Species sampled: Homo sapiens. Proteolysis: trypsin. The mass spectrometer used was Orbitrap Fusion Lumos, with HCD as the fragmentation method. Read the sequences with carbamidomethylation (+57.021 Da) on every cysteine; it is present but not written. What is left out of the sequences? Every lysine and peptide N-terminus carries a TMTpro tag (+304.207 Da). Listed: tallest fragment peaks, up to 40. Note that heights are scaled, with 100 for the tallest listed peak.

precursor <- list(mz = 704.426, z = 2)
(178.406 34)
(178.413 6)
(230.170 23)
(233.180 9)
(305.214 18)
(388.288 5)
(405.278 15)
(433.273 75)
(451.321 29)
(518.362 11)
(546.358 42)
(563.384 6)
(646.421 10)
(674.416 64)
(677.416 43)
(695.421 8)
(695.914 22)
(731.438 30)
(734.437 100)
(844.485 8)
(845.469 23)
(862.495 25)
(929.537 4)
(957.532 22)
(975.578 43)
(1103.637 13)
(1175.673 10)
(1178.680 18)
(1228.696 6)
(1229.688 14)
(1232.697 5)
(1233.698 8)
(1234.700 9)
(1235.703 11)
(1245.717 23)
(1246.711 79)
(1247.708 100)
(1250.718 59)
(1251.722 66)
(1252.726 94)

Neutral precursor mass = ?
1406.837 Da. Working: subtract the proton mass 1.00728 from the m/z, then multiply by 2.

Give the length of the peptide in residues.
7 residues long.

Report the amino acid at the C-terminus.
Lysine, i.e. K.

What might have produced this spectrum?
  QLQGPEK	almost certain

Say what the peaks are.
451.321,y1 +K
677.416,y3 +PE
734.437,y4 +G
862.495,y5 +Q
975.578,y6 +L
433.273,b1 +Q
546.358,b2 +L
674.416,b3 +Q
731.438,b4 +G
957.532,b6 +PE
844.485,y5-H2O
845.469,y5-NH3
405.278,a1
518.362,a2
646.421,a3
929.537,a6
695.421,prec-H2O++
695.914,prec-NH3++
305.214,tag ion